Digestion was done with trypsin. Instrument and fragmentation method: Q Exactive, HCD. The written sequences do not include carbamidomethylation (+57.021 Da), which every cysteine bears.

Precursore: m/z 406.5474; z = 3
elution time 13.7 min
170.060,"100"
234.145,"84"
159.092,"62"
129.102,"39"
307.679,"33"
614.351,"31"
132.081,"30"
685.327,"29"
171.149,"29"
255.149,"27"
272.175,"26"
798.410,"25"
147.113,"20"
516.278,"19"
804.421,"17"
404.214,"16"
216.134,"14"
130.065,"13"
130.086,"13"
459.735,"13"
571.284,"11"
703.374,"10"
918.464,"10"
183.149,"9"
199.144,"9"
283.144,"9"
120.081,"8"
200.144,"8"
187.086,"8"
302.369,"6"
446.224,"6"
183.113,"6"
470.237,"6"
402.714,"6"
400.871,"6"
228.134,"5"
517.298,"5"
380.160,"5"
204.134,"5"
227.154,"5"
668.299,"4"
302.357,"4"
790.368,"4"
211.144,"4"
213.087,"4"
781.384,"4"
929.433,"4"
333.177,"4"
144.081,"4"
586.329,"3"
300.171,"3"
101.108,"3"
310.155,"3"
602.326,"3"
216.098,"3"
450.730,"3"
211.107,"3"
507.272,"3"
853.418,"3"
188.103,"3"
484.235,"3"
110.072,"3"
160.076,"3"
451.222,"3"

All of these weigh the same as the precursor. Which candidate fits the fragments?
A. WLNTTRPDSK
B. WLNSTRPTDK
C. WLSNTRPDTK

A, WLNTTRPDSK. The counts of b and y ions that match are 11 for A, 7 for B and 5 for C.

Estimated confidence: near certain
Fragment annotation: y1+ at 147.113; y2+ at 234.145; y4+ at 446.224; y5+ at 602.326; y6+ at 703.374; y7+ at 804.421; y7++ at 402.714; y8+ at 918.464; y8++ at 459.735; y9++ at 516.278; b2+ at 300.171; y1-H2O+ at 129.102; y1-NH3+ at 130.086; y2-H2O+ at 216.134; y8-H2O++ at 450.730; y8-NH3++ at 451.222; y9-H2O++ at 507.272; b8-NH3++ at 484.235; a2+ at 272.175; p-NH3+++ at 400.871; int. TRPD at 470.237; imm. K at 101.108; imm. W at 159.092